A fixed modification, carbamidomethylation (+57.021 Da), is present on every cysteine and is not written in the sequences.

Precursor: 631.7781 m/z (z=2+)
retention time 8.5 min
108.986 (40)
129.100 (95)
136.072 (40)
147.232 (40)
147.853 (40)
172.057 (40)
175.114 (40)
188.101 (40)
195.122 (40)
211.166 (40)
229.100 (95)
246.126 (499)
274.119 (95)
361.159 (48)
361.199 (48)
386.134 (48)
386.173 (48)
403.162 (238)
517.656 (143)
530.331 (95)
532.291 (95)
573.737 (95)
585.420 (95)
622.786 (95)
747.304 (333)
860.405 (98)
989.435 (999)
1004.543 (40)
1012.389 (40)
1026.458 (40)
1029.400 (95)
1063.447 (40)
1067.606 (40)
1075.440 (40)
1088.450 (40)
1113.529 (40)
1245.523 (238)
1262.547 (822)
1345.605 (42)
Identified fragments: 246.126 (a2), 274.119 (b2), 403.162 (b3), 622.786 (precursor-H2O++), 747.304 (y6), 860.405 (y7), 989.435 (y8), 1029.400 (b8), 1262.547 (precursor)
Putative peptide: CIELCDTHSK (90%)
Chemical formula: C50H83N15O19S2; Monoisotopic mass: 1261.5431 Da; Share of listed intensity explained: 64%; Bond coverage: 4 of 9; Precursor neutral mass: 1261.542 Da

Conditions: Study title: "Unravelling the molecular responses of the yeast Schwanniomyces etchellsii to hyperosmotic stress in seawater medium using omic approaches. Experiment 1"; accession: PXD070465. Proteins were digested with trypsin. Acquisition was done on TripleTOF 6600+.